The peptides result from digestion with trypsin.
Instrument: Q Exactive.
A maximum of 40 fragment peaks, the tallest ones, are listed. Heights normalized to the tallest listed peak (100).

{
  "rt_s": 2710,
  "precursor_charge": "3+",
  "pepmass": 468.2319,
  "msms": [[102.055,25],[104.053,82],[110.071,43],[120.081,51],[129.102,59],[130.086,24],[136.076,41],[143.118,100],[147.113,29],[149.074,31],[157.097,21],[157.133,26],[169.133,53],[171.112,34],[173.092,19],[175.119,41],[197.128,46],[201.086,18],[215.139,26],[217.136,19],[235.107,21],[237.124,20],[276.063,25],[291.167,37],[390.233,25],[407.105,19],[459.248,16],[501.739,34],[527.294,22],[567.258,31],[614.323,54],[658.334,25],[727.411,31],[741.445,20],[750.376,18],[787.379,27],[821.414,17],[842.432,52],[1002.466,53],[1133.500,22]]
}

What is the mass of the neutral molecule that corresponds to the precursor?
Using (m/z − 1.00728) × 3, the mass is 1401.674 Da.

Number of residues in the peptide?
Residue count: 13.

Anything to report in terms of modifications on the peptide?
The answer is yes: carbamidomethylation on C5.

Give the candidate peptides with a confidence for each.
VGIMC[Carbamidomethyl]DLSHVGSK
Confidence: confident

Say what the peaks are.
{"y1": 147.113, "y3": 291.167, "y4": 390.233, "y5": 527.294, "y6": 614.323, "y7": 727.411, "y8": 842.432, "y9": 1002.466, "y9^2": 501.739, "y10": 1133.500, "y10^2": 567.258, "b2": 157.097, "y1-NH3": 130.086, "a2": 129.102, "internal GI-CO": 143.118, "internal GI": 171.112, "internal C[Carbamidomethyl]D": 276.063, "internal MC[Carbamidomethyl]D": 407.105, "imm M": 104.053, "imm H": 110.071}

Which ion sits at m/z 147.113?
m/z 147.113, ion y1, the last residue (K), charge 1+.